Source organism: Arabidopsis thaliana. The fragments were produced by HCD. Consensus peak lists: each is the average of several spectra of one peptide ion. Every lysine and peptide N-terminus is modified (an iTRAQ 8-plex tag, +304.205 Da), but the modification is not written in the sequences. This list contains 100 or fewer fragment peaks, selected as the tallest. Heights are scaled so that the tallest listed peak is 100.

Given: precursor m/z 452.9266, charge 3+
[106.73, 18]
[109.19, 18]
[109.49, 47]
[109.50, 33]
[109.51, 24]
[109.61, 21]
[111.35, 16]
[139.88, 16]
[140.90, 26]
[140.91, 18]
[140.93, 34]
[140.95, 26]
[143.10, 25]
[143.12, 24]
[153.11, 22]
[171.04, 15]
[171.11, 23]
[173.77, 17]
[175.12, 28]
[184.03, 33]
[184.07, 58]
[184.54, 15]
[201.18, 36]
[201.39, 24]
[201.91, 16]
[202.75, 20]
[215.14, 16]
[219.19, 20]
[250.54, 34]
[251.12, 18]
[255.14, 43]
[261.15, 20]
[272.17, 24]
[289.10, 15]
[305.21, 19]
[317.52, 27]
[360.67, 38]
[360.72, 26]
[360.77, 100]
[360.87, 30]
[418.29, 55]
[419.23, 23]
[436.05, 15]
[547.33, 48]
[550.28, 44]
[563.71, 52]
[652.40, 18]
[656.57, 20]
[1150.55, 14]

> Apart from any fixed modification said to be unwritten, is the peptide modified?
The answer is no.

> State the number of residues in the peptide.
It has 8 residues.

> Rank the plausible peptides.
LEFLMFPR, 0.99

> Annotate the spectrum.
418.29: b1, 547.33: b2, 550.28: y4, 255.14: y2-NH3, 175.12: y1, 272.17: y2, 419.23: y3, 305.21: whole tag

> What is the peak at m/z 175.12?
At m/z 175.12 the ion is y1, which denotes the last residue (R), charge 1+.

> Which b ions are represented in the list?
b1 and b2.

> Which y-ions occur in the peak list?
y1, y2, y3 and y4.